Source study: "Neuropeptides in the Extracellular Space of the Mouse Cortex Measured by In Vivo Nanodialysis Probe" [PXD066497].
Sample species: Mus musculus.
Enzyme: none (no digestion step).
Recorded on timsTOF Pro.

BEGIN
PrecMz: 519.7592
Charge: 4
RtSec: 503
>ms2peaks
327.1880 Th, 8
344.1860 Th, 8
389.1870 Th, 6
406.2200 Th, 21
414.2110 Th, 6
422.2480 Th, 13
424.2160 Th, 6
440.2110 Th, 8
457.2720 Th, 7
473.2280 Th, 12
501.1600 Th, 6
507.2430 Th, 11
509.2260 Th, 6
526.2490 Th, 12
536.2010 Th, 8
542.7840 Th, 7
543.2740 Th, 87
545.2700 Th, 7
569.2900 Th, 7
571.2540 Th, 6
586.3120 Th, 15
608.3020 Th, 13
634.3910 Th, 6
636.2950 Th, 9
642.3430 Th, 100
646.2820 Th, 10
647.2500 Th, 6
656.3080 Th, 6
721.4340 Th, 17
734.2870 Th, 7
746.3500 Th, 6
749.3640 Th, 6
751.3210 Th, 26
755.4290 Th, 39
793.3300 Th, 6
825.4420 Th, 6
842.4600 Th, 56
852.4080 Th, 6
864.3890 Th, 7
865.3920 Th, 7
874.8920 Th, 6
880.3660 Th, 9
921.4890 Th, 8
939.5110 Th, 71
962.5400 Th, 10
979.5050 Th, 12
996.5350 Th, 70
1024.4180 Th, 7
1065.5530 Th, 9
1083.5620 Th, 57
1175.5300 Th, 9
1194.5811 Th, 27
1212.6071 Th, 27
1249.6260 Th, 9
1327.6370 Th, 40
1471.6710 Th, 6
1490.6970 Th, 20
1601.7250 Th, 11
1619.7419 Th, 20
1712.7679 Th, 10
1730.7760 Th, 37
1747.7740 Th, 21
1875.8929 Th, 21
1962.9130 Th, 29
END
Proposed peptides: {"ISKQEYDESGPSIVHRKC": "almost certain"}
Monoisotopic mass: 2075.0106 Da; Precursor mass error: -1.4 ppm; Share of listed intensity explained: 75%; Bond coverage: 15 of 17; Measured neutral mass: 2075.008 Da; Stretches of unproven order: R16-C18
Fragment assignments:
* 642.3430 = y_5
* 543.2740 = y_4
* 939.5110 = y_8
* 996.5350 = y_9
* 1083.5620 = y_10
* 842.4600 = y_7
* 1327.6370 = y_12
* 755.4290 = y_6
* 1730.7760 = y_15-NH3
* 1962.9130 = y_17
* 1194.5811 = y_11-H2O
* 1212.6071 = y_11
* 1747.7740 = y_15
* 1875.8929 = y_16
* 406.2200 = y_3
* 1490.6970 = y_13
* 1619.7419 = y_14
* 586.3120 = b_5
* 526.2490 = y_4-NH3
* 979.5050 = y_9-NH3
* 473.2280 = int(SKQE)
* 1601.7250 = y_14-H2O
* 1065.5530 = y_10-H2O
* 921.4890 = y_8-H2O
* 865.3920 = y_15-H2O 2+
* 864.3890 = b_7
* 457.2720 = b_4
* 569.2900 = b_5-NH3
* 825.4420 = y_7-NH3
* 389.1870 = y_3-NH3
* 749.3640 = b_6